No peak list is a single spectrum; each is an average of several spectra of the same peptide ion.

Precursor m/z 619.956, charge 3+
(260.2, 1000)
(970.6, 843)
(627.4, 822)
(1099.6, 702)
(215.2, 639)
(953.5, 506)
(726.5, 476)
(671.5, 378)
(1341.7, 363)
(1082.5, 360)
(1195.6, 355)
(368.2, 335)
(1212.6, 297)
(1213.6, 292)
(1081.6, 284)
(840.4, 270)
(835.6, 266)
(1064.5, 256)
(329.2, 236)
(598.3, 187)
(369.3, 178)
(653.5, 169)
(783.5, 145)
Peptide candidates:
* GMSQLELEDEVHDDLK (confident)
Mods: none
Molecular formula: C77H124N20O31S
Bond coverage: 8 of 15
Order taken from the database: G1-M2, S3-L5, D9-E10, H12-D14, L15-K16
Peaks accounted for: 260.2 -> y2 +LK | 627.4 -> y5 +HDD | 726.5 -> y6 +V | 970.6 -> y8 +DE | 1099.6 -> y9 +E | 1212.6 -> y10 +L | 1341.7 -> y11 +E | 671.5 -> y11 2+ | 835.6 -> y14 2+ +SQL | 953.5 -> y8-NH3 | 1081.6 -> y9-H2O | 1082.5 -> y9-NH3 | 1195.6 -> y10-NH3

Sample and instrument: The specimen is from Zea mays. How were the ions fragmented? By HCD. The fragment scans are low resolution (about ±0.5 m/z).